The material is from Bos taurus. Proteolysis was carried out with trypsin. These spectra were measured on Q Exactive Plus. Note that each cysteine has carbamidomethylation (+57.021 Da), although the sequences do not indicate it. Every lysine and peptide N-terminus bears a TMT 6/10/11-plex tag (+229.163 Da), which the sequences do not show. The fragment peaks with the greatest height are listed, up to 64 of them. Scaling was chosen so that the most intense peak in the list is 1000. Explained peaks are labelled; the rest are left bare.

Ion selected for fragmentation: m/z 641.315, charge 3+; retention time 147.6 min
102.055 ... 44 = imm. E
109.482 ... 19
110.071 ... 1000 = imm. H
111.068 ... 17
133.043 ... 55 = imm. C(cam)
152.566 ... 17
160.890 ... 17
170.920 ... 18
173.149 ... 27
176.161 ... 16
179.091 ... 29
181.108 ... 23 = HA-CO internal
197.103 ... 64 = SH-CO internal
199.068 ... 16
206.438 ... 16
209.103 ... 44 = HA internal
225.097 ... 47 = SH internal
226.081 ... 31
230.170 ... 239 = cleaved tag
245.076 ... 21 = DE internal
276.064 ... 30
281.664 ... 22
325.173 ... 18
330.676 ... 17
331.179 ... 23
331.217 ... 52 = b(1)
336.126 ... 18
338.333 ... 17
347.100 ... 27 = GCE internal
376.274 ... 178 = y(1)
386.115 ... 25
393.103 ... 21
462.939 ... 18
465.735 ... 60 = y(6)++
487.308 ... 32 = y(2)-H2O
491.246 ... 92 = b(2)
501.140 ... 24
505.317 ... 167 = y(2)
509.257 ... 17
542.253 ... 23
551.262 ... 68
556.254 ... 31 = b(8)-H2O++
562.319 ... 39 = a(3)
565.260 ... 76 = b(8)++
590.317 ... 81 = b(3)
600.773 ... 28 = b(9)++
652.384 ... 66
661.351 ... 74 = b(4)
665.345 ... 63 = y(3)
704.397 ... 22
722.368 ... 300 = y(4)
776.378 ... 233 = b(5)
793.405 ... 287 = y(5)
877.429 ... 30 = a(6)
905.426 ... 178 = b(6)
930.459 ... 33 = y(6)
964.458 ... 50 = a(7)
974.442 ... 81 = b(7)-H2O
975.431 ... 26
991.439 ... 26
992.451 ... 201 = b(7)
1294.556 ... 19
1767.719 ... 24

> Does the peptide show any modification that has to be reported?
The answer is no.

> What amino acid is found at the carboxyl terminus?
Lysine [K].

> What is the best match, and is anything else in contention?
TCVADESHAGCEK, 90%

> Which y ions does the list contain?
y1, y2, y3, y4, y5 and y6.

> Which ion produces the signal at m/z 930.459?
m/z 930.459, ion y(6), the last 6 residues (HAGCEK), charge 1+.

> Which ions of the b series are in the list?
b1, b2, b3, b4, b5, b6, b7, b8 and b9.